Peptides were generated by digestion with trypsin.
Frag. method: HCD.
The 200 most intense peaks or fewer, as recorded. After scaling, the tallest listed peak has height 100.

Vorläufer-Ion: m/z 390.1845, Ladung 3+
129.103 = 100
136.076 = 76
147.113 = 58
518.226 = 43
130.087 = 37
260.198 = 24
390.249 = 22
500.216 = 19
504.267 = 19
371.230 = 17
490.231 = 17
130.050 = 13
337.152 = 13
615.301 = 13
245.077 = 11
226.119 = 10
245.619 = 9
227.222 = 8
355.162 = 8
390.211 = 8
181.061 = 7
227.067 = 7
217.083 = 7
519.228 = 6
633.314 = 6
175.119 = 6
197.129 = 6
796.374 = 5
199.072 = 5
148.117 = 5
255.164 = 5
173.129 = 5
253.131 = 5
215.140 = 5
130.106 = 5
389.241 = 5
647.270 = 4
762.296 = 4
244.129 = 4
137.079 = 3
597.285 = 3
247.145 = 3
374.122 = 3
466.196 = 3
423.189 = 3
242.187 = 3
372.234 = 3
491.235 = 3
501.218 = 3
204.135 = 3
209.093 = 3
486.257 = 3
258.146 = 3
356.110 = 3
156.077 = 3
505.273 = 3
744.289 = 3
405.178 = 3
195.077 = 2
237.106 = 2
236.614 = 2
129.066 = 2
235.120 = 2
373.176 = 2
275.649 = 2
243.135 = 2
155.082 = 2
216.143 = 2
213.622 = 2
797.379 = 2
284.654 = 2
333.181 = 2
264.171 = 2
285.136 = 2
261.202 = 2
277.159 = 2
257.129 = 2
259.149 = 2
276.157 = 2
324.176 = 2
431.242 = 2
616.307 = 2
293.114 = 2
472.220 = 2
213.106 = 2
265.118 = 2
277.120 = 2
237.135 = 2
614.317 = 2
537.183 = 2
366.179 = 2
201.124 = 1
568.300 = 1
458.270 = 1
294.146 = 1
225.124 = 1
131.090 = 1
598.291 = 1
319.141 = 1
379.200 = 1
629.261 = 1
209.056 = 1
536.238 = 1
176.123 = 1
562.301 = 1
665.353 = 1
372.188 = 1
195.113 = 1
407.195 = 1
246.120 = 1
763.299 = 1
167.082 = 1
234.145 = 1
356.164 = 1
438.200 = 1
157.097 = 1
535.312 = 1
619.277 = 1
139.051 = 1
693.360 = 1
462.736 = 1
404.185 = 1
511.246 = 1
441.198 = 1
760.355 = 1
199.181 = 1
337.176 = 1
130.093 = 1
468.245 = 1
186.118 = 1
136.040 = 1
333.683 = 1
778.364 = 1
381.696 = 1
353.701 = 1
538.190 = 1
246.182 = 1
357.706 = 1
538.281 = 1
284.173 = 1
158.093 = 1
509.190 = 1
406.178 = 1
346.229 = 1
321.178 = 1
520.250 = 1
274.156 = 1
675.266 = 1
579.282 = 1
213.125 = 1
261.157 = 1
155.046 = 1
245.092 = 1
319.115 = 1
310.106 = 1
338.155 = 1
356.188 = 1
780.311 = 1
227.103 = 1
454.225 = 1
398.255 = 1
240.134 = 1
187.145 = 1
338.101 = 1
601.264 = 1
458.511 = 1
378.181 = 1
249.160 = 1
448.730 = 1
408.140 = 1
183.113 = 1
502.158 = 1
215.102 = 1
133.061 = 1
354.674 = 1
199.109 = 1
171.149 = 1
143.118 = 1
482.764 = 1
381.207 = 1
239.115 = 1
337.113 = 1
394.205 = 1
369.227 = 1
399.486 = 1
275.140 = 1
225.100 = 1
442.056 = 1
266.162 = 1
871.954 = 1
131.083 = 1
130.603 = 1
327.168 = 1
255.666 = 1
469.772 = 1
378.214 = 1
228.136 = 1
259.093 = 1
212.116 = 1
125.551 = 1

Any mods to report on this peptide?
No.

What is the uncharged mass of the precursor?
Taking the proton mass 1.00728 off the m/z and then multiplying by 3 gives 1167.532 Da.

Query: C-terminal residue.
The residue is lysine (K).

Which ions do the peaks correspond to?
147.113 y1 +K, 260.198 y2 +I, 130.603 y2++, 504.267 y4 +DE, 633.314 y5 +E, 796.374 y6 +Y, 462.736 y7++ +K, 520.250 y8++ +D, 245.077 b2 +ED, 373.176 b3 +K, 536.238 b4 +Y, 780.311 b6 +ED, 129.103 y1-H2O, 130.087 y1-NH3, 242.187 y2-H2O, 371.230 y3-H2O, 186.118 y3-H2O++, 486.257 y4-H2O, 615.301 y5-H2O, 778.364 y6-H2O, 454.225 y7-NH3++, 511.246 y8-H2O++, 227.067 b2-H2O, 355.162 b3-H2O, 518.226 b4-H2O, 647.270 b5-H2O, 762.296 b6-H2O, 217.083 a2, 215.140 EI-CO internal, 225.124 EI-H2O internal, 243.135 EI internal, 244.129 DK internal, 265.118 YE-CO internal, 293.114 YE internal, 356.110 EDE-H2O internal, 374.122 EDE internal, 407.195 DKY internal, 408.140 YED internal, 537.183 YEDE internal, 136.076 imm. Y, 137.079 imm. Y iso1, 148.117 y1 iso1, 261.202 y2 iso1, 356.164 b3-H2O iso1, 372.234 y3-H2O iso1, 505.273 y4 iso1, 519.228 b4-H2O iso1, 538.190 YEDE internal iso1, 616.307 y5-H2O iso1, 763.299 b6-H2O iso1, 797.379 y6 iso1

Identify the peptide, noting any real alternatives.
EDKYEDEIK
Probability correct: 99%
Not ruled out: none close